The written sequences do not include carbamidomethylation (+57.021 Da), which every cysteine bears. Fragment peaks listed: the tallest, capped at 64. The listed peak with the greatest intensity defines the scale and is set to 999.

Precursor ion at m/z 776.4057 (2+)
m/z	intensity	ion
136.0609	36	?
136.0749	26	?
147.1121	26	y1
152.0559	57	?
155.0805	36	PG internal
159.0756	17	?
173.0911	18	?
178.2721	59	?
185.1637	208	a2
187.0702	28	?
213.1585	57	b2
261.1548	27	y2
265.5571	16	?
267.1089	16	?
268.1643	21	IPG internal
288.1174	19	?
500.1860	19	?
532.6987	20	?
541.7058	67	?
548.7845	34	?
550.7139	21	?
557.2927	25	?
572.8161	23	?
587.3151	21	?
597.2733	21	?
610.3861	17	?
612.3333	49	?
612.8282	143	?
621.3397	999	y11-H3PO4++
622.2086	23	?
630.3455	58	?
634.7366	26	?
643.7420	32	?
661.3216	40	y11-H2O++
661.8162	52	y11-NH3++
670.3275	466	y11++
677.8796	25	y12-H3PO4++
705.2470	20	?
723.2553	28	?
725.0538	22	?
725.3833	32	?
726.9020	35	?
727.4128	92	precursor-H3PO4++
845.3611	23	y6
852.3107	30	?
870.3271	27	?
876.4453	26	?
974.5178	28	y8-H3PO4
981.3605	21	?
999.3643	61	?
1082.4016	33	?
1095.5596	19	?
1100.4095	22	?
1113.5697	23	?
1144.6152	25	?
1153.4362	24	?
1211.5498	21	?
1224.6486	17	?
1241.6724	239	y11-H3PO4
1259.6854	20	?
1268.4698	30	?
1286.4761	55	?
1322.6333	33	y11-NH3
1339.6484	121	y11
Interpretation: VIPGINLRNS[Phospho]FNK
Confidence: 0.99
Modifications: phosphorylation on S10
Molecular formula: C66H111N20O21P
Matched intensity: 63%
Backbone bonds with an ion: 4 of 12
Precursor neutral mass: 1550.797 Da
Order not fixed by the main ion series: V1-I2, P3-L7, R8-F11

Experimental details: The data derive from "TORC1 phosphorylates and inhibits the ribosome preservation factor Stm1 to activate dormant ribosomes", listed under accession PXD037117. The study covers Saccharomyces cerevisiae and Homo sapiens. Sample conditions: extract: phosphopeptides (Fe(III)-IMAC enrichment). Spectrometer: Orbitrap Fusion Lumos.